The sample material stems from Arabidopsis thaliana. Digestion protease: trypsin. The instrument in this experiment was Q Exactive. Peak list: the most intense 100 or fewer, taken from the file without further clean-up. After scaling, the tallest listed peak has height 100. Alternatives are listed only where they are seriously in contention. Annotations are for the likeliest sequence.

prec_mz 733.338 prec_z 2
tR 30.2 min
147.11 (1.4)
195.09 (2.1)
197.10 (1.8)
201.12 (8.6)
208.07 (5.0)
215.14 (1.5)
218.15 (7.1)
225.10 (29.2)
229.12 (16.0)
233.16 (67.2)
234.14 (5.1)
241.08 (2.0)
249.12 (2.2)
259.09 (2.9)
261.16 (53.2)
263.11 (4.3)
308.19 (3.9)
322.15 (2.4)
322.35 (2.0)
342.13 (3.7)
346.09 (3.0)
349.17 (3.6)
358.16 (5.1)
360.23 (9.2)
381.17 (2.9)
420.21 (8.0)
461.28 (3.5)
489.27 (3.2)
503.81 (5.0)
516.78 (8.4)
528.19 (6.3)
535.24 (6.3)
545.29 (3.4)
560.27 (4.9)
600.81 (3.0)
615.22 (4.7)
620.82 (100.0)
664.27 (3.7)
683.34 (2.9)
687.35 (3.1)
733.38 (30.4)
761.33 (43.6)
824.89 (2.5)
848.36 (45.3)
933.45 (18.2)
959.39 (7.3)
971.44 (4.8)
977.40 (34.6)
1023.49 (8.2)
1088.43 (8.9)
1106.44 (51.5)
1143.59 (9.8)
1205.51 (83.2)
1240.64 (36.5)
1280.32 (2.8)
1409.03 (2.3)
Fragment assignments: y(1) +K (147.11) | y(2) +S (234.14) | y(3) +D (349.17) | y(4) +A (420.21) | y(5) +D (535.24) | y(6) +E (664.27) | y(7) +P (761.33) | y(7)^2 (381.17) | y(8) +S (848.36) | y(9) +E (977.40) | y(10) +E (1106.44) | y(11) +V (1205.51) | b(2) +FI (261.16) | b(3) +V (360.23) | b(4) +E (489.27) | y(9)-H2O (959.39) | y(10)-H2O (1088.43) | a(2) (233.16) | a(4) (461.28) | internal-VE-CO (201.12) | internal-VE (229.12) | internal-EE-H2O (241.08) | internal-EE (259.09) | internal-PED (342.13) | internal-VEE (358.16) | internal-PEDAD (528.19) | internal-PEDADS (615.22)
Proposed peptides: {"FIVEESPEDADSK": "99%"}
Mods: none
Theoretical neutral mass: 1464.6620 Da
Share of listed intensity explained: 61%
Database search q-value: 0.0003
Probably co-isolated: SHPPIPDTLSSDAK, 2+, precursor 732.87. Ions: y(2) (218.15) | b(2) (225.10) | b(3) (322.15) | y(9) (933.45) | y(11) (1143.59) | y(12) (1240.64)